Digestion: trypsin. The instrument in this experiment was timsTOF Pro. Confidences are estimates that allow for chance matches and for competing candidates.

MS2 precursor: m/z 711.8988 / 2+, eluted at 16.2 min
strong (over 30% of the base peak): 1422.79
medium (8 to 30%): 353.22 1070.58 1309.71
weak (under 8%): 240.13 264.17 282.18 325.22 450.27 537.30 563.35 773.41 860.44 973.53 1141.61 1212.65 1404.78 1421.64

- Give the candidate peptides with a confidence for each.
  IPAAPLSPSETAIR (confidence 99%)

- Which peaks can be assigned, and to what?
  240.13 is internal PAA, 264.17 is b3-H2O, 282.18 is b3, 325.22 is a4, 353.22 is b4, 450.27 is b5, 537.30 is internal PAAPLS, 563.35 is b6, 773.41 is y7, 860.44 is y8, 973.53 is y9, 1070.58 is y10, 1141.61 is y11, 1212.65 is y12, 1309.71 is y13, 1422.79 is precursor